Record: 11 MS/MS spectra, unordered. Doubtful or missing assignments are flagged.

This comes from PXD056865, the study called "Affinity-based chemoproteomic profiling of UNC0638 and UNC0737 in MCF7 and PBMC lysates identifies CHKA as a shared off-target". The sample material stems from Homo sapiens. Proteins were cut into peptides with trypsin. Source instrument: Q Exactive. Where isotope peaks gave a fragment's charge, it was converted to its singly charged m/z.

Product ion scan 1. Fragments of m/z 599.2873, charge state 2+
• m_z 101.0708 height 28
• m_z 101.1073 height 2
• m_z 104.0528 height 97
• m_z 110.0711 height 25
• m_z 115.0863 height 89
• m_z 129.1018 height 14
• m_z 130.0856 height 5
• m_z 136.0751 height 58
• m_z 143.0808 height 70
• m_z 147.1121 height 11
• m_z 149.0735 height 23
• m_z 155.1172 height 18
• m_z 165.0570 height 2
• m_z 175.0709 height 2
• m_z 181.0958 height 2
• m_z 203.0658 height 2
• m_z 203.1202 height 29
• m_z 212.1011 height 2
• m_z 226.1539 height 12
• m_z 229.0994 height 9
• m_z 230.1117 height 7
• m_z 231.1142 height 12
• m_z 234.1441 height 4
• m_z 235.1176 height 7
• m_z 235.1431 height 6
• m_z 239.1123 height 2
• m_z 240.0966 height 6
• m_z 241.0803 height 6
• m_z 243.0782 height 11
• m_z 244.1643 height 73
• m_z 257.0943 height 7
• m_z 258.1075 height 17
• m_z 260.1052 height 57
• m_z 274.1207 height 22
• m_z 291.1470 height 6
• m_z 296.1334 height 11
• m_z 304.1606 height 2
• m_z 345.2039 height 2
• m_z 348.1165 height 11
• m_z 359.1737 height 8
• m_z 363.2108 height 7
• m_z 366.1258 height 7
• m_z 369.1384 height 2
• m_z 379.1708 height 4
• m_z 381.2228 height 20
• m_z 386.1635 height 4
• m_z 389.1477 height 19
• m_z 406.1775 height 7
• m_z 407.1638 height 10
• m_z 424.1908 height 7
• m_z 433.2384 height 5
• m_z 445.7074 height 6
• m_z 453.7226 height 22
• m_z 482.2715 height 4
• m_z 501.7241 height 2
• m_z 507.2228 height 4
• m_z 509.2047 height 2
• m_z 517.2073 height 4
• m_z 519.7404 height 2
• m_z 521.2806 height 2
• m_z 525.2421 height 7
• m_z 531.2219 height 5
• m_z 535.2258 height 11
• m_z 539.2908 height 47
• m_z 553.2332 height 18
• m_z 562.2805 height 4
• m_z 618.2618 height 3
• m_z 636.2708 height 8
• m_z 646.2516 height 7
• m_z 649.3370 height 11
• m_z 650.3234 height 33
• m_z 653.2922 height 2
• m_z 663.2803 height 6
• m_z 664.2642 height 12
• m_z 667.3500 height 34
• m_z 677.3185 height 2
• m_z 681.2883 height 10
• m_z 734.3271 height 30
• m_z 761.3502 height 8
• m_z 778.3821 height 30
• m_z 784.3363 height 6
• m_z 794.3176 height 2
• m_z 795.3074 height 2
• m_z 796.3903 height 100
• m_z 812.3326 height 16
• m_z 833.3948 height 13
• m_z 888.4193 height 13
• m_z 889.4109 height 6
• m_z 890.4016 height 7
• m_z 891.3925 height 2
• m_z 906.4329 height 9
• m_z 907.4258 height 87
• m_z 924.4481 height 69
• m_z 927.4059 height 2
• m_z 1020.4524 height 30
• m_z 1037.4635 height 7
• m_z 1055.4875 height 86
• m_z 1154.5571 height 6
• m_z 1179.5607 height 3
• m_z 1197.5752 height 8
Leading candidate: [Carbamyl]-VMQEQGTHPK
Posterior probability: 85%
Other candidates: another sequence or form, probability 15%
Source protein: Myosin-9 (MYH9, P35579)
Fragment ions: 101.0708 Q immonium; 101.1073 K immonium; 104.0528 M immonium; 110.0711 H immonium; 115.0863 a(1); 129.1018 y(1)-18; 130.0856 y(1)-17; 143.0808 b(1); 147.1121 y(1); 226.1539 y(2)-18; 230.1117 int. QE-28; 235.1176 int. HP; 239.1123 int. TH; 240.0966 int. QE-18; 244.1643 y(2); 258.1075 int. QE; 260.1052 int. MQ; 274.1207 b(2); 296.1334 int. GTH; 363.2108 y(3)-18; 381.2228 y(3); 386.1635 int. QEQ; 389.1477 int. MQE; 424.1908 int. QGTH; 453.7226 y(8)-18^2+; 482.2715 y(4); 517.2073 int. MQEQ; 519.7404 y(9)-17^2+; 521.2806 y(5)-18; 531.2219 b(4); 539.2908 y(5); 649.3370 y(6)-18; 650.3234 y(6)-17; 667.3500 y(6); 778.3821 y(7)-18; 796.3903 y(7); 906.4329 y(8)-18; 907.4258 y(8)-17; 924.4481 y(8); 1055.4875 y(9)

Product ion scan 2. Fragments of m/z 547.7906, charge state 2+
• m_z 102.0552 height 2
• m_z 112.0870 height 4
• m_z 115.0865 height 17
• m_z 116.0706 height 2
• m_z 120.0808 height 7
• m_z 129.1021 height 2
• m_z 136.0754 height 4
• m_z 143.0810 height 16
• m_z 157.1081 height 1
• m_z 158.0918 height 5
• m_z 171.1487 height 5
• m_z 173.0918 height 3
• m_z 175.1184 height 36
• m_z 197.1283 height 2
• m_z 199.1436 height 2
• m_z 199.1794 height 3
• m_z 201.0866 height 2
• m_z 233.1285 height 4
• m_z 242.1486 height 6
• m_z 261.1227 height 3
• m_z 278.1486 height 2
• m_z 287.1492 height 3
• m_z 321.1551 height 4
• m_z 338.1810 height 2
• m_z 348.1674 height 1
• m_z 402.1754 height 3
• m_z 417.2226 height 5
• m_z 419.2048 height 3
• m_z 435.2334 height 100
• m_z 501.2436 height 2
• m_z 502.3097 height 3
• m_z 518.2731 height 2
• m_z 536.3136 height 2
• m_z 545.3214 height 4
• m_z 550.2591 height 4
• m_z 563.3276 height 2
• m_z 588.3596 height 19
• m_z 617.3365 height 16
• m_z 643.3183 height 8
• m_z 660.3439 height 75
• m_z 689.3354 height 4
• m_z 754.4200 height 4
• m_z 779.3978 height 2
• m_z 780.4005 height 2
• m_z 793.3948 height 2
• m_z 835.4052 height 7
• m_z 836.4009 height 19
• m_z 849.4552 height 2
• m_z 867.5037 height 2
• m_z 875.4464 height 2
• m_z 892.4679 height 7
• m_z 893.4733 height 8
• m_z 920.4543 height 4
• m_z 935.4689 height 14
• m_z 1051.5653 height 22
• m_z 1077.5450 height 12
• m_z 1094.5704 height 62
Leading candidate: [Carbamyl]-VVFRDPYR
Posterior probability: 90%
Source protein: Large ribosomal subunit protein uL2 (RPL8, P62917)
Fragment ions: 112.0870 R-17 immonium; 115.0865 a(1); 120.0808 F immonium; 136.0754 Y immonium; 143.0810 b(1); 157.1081 y(1)-18; 158.0918 y(1)-17; 175.1184 y(1); 233.1285 int. PY-28; 242.1486 b(2); 261.1227 int. PY; 321.1551 y(2)-17; 338.1810 y(2); 417.2226 y(3)-18; 419.2048 int. FRD; 435.2334 y(3); 518.2731 int. VFRD; 545.3214 b(4); 550.2591 y(4); 643.3183 b(5)-17; 660.3439 b(5); 689.3354 y(5)-17; 836.4009 y(6)-17; 892.4679 a(7); 893.4733 a(7) isotope; 920.4543 b(7); 935.4689 y(7)-17; 1094.5704 prec

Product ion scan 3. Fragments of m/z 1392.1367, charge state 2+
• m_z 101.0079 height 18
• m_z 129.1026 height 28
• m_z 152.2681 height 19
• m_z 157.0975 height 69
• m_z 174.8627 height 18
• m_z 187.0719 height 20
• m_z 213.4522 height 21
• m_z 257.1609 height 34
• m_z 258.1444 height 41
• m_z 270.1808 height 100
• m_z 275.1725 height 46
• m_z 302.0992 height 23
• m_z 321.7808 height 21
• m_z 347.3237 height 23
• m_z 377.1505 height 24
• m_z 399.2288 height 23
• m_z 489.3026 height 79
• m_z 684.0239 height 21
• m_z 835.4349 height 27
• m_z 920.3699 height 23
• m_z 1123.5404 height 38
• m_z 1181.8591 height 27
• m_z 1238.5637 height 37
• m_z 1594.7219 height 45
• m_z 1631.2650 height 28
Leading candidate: [Carbamyl]-LLEDGEDFNLGDALDSSNSMQTIQK
Posterior probability: 40%
Other candidates: another sequence or form, probability 60%
Fragment ions: 129.1026 a(1); 157.0975 b(1); 187.0719 int. GE; 257.1609 y(2)-18; 258.1444 y(2)-17; 270.1808 b(2); 275.1725 y(2); 302.0992 int. EDG; 399.2288 b(3); 489.3026 y(4); 835.4349 y(7); 1123.5404 y(10); 1238.5637 y(11); 1594.7219 y(15)

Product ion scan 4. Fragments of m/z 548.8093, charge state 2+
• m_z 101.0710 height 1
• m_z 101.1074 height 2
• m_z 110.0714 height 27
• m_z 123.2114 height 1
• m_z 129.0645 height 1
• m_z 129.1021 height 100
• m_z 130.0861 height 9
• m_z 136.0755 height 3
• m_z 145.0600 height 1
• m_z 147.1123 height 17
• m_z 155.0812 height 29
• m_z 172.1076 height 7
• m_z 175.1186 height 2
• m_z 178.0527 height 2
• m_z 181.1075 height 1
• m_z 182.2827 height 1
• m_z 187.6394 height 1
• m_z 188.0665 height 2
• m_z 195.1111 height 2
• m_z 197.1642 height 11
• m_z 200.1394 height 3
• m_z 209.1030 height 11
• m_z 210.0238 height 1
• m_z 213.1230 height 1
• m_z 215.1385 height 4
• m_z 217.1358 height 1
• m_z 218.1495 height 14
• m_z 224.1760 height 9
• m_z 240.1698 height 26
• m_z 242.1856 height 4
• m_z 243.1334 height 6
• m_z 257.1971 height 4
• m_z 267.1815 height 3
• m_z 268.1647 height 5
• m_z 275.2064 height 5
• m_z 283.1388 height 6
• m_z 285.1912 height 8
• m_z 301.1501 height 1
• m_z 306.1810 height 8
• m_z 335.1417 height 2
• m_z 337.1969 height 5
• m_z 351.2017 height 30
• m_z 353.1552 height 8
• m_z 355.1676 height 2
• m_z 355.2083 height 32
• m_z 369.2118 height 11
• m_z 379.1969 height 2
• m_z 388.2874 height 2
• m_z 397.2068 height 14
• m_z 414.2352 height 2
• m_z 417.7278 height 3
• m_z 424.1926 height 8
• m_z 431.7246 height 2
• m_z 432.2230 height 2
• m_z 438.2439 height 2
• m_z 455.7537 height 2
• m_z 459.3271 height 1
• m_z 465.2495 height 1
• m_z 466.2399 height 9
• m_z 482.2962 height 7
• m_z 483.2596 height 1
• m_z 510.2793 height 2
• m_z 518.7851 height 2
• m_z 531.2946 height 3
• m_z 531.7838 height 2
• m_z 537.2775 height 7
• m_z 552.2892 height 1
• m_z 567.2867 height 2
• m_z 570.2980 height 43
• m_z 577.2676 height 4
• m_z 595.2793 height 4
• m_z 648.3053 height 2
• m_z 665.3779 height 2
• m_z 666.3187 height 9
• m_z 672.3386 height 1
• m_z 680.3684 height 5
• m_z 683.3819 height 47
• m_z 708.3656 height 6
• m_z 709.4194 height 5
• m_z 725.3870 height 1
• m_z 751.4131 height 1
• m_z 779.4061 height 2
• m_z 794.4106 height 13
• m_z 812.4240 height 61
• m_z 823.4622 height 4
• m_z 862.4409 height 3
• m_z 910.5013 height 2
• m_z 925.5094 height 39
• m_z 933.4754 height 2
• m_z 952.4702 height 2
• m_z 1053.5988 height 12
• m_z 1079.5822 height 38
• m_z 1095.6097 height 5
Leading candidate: [Carbamyl]-KIEISQHAK
Posterior probability: 85%
Other candidates: another sequence or form, probability 15%
Source protein: Large ribosomal subunit protein eL43 (RPL37A, P61513)
Fragment ions: 101.0710 Q immonium; 101.1074 K immonium; 110.0714 H immonium; 129.1021 y(1)-18; 130.0861 y(1)-17; 147.1123 y(1); 172.1076 b(1); 181.1075 int. HA-28; 200.1394 y(2)-18; 209.1030 int. HA; 215.1385 int. IE-28; 218.1495 y(2); 243.1334 int. IE; 257.1971 a(2); 267.1815 b(2)-18; 268.1647 b(2)-17; 285.1912 b(2); 337.1969 y(3)-18; 353.1552 int. SQH; 355.2083 y(3); 397.2068 b(3)-17; 414.2352 b(3); 424.1926 int. SQHA; 431.7246 b(7)-17^2+; 466.2399 y(4)-17; 552.2892 y(5)-18; 570.2980 y(5); 665.3779 y(6)-18; 683.3819 y(6); 725.3870 b(6)-17; 794.4106 y(7)-18; 812.4240 y(7); 862.4409 b(7)-17; 925.5094 y(8); 933.4754 b(8)-17

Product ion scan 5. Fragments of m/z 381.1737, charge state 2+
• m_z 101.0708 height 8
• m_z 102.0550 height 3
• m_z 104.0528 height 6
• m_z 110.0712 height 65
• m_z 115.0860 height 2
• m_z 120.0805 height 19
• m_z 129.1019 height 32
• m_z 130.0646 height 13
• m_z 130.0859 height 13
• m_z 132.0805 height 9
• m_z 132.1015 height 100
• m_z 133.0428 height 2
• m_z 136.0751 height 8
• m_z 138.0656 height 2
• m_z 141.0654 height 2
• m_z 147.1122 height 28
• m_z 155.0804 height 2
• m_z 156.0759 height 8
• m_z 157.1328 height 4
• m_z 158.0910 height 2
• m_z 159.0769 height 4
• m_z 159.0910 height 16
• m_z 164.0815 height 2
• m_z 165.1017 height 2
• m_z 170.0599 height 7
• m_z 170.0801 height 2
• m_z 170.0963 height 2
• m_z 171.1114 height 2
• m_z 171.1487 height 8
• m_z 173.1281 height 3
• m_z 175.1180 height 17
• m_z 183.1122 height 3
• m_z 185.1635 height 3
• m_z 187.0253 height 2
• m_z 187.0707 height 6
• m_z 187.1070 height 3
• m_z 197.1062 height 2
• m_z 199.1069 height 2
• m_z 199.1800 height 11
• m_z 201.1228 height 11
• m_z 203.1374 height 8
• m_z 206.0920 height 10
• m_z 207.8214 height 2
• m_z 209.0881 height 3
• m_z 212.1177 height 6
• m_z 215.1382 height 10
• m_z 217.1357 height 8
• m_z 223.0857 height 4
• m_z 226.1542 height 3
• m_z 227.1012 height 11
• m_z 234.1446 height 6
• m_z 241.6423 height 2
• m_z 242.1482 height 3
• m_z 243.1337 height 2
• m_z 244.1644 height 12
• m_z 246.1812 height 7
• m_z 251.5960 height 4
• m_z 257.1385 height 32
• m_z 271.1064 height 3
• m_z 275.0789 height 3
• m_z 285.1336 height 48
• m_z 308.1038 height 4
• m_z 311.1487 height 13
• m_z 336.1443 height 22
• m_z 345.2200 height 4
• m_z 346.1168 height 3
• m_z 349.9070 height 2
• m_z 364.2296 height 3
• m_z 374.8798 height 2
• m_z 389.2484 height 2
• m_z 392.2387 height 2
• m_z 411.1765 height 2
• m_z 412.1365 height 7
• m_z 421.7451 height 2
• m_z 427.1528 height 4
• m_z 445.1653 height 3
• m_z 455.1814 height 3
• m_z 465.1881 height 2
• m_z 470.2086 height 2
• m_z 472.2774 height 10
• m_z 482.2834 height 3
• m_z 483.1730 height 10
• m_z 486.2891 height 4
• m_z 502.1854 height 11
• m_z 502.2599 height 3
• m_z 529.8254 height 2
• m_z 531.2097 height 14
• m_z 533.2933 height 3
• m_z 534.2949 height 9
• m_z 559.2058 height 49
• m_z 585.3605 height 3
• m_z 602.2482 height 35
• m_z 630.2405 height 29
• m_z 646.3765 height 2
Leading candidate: HFC[Carbamidomethyl]GGAL
Posterior probability: 85%
Other candidates: another sequence or form, probability 15%
Fragment ions: 110.0712 H immonium; 120.0805 F immonium; 132.1015 y(1); 133.0428 C(cam) immonium; 203.1374 y(2); 242.1482 y(3)-18; 251.5960 b(4)^2+; 257.1385 a(2); 275.0789 int. C[Carbamidomethyl]GG; 285.1336 b(2); 308.1038 int. FC[Carbamidomethyl]; 346.1168 int. C[Carbamidomethyl]GGA; 427.1528 b(3)-18; 445.1653 b(3); 502.1854 b(4); 531.2097 a(5); 559.2058 b(5); 602.2482 a(6); 630.2405 b(6)

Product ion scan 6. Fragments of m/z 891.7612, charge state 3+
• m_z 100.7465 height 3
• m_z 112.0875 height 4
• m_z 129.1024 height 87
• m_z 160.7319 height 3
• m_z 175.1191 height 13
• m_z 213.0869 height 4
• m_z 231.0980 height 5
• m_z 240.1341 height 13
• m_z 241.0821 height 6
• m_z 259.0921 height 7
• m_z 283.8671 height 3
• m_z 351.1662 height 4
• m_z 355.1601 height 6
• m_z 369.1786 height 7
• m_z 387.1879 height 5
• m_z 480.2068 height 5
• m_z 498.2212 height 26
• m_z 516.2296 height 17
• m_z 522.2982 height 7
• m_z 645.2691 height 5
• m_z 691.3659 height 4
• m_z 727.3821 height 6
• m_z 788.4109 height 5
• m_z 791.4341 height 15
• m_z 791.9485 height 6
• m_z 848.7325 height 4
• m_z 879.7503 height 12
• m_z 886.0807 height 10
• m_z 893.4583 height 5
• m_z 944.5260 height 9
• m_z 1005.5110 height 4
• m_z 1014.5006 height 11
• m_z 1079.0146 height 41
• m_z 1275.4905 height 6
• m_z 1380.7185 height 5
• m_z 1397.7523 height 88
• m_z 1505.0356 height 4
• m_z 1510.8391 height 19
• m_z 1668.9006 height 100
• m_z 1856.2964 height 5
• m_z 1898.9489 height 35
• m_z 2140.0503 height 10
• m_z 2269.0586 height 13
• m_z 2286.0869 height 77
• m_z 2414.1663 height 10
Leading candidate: EEKEEEDDSALPQEVSIAASRPSR with an M+1 precursor
Posterior probability: 99%
Source protein: E3 ubiquitin-protein ligase ZFP91 (ZFP91, Q96JP5)
Fragment ions: 112.0875 R-17 immonium; 175.1191 y(1); 231.0980 a(2); 241.0821 b(2)-18; 259.0921 b(2); 355.1601 int. PQE; 369.1786 b(3)-18; 387.1879 b(3); 498.2212 b(4)-18; 516.2296 b(4); 522.2982 y(10)^2+; 645.2691 b(5); 727.3821 y(7)-17; 791.4341 y(15)^2+; 944.5260 y(9); 1005.5110 y(19)-18^2+; 1014.5006 y(19)^2+; 1079.0146 y(20)^2+; 1380.7185 y(13)-17; 1397.7523 y(13); 1510.8391 y(14); 1668.9006 y(16); 1898.9489 y(18); 2269.0586 y(21)-17; 2286.0869 y(21); 2414.1663 y(22)

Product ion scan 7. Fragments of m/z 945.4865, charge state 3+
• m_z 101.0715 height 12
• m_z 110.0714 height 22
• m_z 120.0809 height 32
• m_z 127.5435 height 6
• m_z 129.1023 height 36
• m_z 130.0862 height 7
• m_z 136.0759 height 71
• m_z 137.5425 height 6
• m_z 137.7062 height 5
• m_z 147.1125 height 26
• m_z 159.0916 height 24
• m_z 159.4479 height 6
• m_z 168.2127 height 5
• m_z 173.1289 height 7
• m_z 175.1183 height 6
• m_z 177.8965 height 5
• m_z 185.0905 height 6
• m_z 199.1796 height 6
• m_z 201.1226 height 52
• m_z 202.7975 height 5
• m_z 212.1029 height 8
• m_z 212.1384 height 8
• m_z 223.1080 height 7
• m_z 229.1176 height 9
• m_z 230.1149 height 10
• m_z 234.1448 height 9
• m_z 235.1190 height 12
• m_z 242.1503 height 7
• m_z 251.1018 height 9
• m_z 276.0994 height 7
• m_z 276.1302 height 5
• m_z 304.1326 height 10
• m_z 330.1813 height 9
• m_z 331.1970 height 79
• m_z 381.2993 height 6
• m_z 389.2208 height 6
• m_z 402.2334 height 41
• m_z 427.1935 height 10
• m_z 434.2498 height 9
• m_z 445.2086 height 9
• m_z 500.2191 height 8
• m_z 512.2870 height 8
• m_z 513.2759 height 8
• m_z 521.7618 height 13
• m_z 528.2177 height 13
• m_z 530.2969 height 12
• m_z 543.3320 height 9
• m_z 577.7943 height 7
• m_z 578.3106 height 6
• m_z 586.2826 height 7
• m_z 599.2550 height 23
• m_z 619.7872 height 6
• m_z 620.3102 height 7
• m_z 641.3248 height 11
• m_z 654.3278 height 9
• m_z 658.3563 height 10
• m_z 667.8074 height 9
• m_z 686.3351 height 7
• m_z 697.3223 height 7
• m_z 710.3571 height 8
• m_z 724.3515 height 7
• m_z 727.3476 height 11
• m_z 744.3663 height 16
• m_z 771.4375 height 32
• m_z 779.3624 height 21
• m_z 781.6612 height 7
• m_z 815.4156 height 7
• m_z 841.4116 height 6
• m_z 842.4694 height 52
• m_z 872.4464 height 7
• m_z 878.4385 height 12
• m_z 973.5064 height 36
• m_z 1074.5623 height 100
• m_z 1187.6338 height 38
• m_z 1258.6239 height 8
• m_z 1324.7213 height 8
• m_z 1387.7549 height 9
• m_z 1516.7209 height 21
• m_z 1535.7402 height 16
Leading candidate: [Carbamyl]-SYPHAKPPYSYISLITMAIQQAPSK
Posterior probability: 60%
Other candidates: another sequence or form, probability 40%
Fragment ions: 101.0715 Q immonium; 110.0714 H immonium; 129.1023 y(1)-18; 130.0862 y(1)-17; 136.0759 Y immonium; 147.1125 y(1); 173.1289 int. IS-28; 185.0905 int. PS; 201.1226 int. IS; 223.1080 int. YS-28; 234.1448 y(2); 235.1190 int. PH; 242.1503 int. IQ; 251.1018 int. YS; 276.0994 b(2)-18; 304.1326 int. TMA; 331.1970 y(3); 402.2334 y(4); 434.2498 int. PHAK; 445.2086 int. PPYS; 512.2870 y(5)-18; 513.2759 y(5)-17; 528.2177 b(4); 530.2969 y(5); 586.2826 b(10)^2+; 599.2550 b(5); 641.3248 y(6)-17; 658.3563 y(6); 667.8074 b(11)^2+; 724.3515 b(12)^2+; 727.3476 b(6); 771.4375 y(7); 815.4156 b(14)-18^2+; 842.4694 y(8); 872.4464 b(15)-17^2+; 973.5064 y(9); 1074.5623 y(10); 1187.6338 y(11); 1387.7549 y(13); 1516.7209 b(13)-18

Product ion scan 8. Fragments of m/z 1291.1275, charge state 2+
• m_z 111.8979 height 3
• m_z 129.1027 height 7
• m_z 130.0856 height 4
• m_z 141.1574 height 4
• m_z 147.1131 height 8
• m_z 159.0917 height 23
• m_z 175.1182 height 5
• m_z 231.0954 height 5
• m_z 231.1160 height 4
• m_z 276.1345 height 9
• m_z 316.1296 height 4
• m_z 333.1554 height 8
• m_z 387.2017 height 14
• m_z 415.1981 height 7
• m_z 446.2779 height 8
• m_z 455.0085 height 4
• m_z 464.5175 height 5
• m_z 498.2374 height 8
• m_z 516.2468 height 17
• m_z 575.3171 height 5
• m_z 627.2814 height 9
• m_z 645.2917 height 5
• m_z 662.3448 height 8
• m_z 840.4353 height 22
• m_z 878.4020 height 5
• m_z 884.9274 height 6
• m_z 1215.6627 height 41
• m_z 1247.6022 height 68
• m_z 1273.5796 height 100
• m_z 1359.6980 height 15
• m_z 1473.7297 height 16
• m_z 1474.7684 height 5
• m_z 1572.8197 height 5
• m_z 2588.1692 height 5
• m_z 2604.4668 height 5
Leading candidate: QFGVTEWC[Carbamidomethyl]VNGSPIETLSEWIK with an M+1 precursor
Posterior probability: 90%
Source protein: Protein Wiz (WIZ, O95785)
Fragment ions: 129.1027 y(1)-18; 130.0856 y(1)-17; 147.1131 y(1); 159.0917 W immonium; 276.1345 b(2); 316.1296 b(3)-17; 333.1554 b(3); 415.1981 b(4)-17; 446.2779 y(3); 516.2468 b(5)-17; 575.3171 y(4); 645.2917 b(6)-17; 662.3448 y(5); 1215.6627 y(10); 1359.6980 y(12); 1473.7297 y(13); 1572.8197 y(14)

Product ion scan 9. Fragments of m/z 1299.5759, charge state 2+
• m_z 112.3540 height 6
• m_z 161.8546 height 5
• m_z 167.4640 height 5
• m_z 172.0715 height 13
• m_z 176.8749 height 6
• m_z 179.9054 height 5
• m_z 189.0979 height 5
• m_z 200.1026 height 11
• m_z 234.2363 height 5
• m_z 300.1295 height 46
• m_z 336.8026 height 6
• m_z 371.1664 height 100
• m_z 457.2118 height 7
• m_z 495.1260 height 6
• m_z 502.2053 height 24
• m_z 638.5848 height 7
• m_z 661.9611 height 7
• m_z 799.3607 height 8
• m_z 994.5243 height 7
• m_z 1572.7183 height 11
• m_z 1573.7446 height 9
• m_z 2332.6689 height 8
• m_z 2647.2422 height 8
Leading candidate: [Carbamyl]-GAQAMQFGQPLVFDMAYENYM[Oxidation]K
Posterior probability: 35%
Other candidates: [Carbamyl]-GAQAMQFGQPLVFDM[Oxidation]AYENYMK, probability 5%; another sequence or form, probability 60%
These differ only in where the modification sits.
Fragment ions, taking the likeliest candidate: 172.0715 b(2); 200.1026 int. AQ; 300.1295 b(3); 371.1664 b(4); 457.2118 y(3); 502.2053 b(5); 799.3607 y(6)-64

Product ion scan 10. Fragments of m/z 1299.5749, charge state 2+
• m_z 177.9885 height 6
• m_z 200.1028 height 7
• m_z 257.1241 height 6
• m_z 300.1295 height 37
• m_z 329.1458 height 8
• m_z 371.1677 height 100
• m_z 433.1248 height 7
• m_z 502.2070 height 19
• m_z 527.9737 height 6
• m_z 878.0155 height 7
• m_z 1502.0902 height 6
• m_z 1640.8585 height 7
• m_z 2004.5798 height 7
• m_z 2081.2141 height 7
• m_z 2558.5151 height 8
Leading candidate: [Carbamyl]-GAQAMQFGQPLVFDM[Oxidation]AYENYMK
Posterior probability: 20%
Other candidates: [Carbamyl]-GAQAMQFGQPLVFDMAYENYM[Oxidation]K, probability 15%; another sequence or form, probability 65%
These differ only in where the modification sits.
Fragment ions, taking the likeliest candidate: 200.1028 int. AQ; 300.1295 b(3); 371.1677 b(4); 502.2070 b(5)

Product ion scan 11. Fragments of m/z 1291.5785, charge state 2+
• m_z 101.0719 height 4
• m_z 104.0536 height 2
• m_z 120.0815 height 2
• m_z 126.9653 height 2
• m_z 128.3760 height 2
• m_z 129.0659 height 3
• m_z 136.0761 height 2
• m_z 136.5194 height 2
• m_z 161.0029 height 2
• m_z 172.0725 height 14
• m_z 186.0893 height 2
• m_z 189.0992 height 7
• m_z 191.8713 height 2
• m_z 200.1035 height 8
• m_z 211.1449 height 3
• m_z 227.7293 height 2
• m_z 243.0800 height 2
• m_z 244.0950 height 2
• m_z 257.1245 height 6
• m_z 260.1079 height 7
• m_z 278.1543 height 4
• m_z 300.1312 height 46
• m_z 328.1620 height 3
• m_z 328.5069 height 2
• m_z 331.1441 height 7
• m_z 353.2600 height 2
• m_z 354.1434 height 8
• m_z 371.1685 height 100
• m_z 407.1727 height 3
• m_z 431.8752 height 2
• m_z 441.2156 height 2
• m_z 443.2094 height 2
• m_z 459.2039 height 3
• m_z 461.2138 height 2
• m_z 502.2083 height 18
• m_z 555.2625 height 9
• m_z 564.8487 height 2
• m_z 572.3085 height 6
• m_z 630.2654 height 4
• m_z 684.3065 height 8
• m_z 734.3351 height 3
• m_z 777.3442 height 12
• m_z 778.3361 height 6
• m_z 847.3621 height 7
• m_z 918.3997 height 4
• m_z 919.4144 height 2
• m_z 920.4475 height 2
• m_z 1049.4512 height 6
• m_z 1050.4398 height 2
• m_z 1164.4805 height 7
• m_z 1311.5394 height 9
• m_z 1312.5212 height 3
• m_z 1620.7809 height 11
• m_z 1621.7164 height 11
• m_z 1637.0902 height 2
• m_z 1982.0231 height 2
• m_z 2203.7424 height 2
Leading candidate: [Carbamyl]-GAQAMQFGQPLVFDMAYENYMK
Posterior probability: 90%
Source protein: tRNA methyltransferase 10 homolog C (TRMT10C, Q7L0Y3)
Fragment ions: 101.0719 Q immonium; 104.0536 M immonium; 120.0815 F immonium; 136.0761 Y immonium; 172.0725 b(2); 186.0893 int. GQ; 200.1035 int. AQ; 211.1449 int. PL; 244.0950 int. EN; 260.1079 int. MQ; 278.1543 y(2); 300.1312 b(3); 331.1441 int. QAM; 354.1434 b(4)-17; 371.1685 b(4); 407.1727 int. MQF; 441.2156 y(3); 459.2039 int. QAMQ; 461.2138 int. QFGQ; 502.2083 b(5); 555.2625 y(4); 572.3085 int. PLVFD; 630.2654 b(6); 684.3065 y(5); 777.3442 b(7); 847.3621 y(6); 918.3997 y(7); 1049.4512 y(8); 1164.4805 y(9); 1311.5394 y(10)